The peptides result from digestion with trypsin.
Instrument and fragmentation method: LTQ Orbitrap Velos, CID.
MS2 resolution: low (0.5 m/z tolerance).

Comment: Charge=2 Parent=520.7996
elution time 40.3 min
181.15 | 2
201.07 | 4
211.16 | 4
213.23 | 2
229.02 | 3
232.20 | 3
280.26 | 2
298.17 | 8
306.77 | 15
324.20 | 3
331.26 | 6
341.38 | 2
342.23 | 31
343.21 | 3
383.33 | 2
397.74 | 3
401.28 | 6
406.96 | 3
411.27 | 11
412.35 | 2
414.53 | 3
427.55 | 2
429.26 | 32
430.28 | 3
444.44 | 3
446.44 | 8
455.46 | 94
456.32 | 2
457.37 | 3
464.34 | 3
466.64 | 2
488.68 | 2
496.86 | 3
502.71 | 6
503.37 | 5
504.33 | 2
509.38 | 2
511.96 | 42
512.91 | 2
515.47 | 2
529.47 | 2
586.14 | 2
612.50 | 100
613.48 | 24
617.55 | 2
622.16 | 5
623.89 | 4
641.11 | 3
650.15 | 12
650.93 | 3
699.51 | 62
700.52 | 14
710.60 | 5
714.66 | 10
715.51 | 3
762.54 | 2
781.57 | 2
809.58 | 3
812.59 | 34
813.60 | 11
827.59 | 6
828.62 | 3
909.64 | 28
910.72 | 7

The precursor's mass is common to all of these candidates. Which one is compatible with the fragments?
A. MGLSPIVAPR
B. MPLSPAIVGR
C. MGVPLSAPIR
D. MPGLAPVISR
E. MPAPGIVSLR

Answer: B (MPLSPAIVGR). In terms of matched b and y ions, the counts are 3 for A, 16 for B, 3 for C, 5 for D and 5 for E.

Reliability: firm, 99%
Annotation: y2 (232.20) | y3 (331.26) | y4 (444.44) | y5 (515.47) | y6 (612.50) | y6²⁺ (306.77) | y7 (699.51) | y8 (812.59) | y9 (909.64) | y9²⁺ (455.46) | b3 (342.23) | b4 (429.26) | b7 (710.60) | b8 (809.58) | y9-H2O²⁺ (446.44) | b2-H2O (211.16) | b3-H2O (324.20) | b4-H2O (411.27) | a4 (401.28) | p-H2O²⁺ (511.96) | b4-H2O iso1 (412.35) | b4 iso1 (430.28) | y6 iso1 (613.48) | y7 iso1 (700.52) | y8 iso1 (813.60) | y9 iso1 (910.72)